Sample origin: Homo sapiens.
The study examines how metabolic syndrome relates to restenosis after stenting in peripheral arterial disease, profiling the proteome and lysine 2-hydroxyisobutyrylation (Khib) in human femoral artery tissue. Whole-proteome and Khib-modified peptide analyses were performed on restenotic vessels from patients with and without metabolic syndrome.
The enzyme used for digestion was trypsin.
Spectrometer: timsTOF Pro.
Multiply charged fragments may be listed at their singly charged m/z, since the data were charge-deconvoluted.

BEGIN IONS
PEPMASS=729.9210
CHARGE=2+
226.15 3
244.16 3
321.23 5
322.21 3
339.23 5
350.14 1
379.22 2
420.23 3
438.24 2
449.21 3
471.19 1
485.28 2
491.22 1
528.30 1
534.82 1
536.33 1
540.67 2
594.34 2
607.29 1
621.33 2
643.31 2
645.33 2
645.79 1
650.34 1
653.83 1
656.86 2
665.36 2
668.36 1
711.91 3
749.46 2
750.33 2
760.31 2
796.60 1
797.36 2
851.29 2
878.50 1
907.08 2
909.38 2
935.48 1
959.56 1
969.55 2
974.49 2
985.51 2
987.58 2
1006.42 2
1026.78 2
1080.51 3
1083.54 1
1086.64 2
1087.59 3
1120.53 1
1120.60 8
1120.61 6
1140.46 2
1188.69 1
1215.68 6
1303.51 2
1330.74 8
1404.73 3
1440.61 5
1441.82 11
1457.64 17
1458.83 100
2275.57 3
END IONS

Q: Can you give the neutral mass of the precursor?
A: The m/z less the proton mass (1.00728), all multiplied by 2, is 1457.827 Da.

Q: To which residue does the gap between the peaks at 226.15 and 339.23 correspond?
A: For a gap of 113.08, the match is leucine or isoleucine (L/I), with residue mass 113.08.

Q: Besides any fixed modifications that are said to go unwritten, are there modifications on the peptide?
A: No modifications to list.

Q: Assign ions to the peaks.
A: 244.16 -> y2 +PK; 1120.60 -> y10; 1330.74 -> y12 +PL; 226.15 -> b2 +KP; 339.23 -> b3 +L; 987.58 -> b9; 1086.64 -> b10 +V; 1215.68 -> b11 +E; 656.86 -> b12 2+ +P; 321.23 -> b3-H2O; 322.21 -> b3-NH3; 969.55 -> b9-H2O; 485.28 -> b9-H2O 2+; 534.82 -> b10-H2O 2+; 959.56 -> a9; 1458.83 -> prec

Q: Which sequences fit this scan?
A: KPLPDHVSIVEPK 99%

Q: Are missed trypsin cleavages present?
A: Count: 0.

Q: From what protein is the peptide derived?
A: Small ribosomal subunit protein uS3 (RPS3, P23396), residues 202 to 214.

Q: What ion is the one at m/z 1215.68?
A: The peak at m/z 1215.68 comes from b11, that is, the first 11 residues (KPLPDHVSIVE), charge 1+.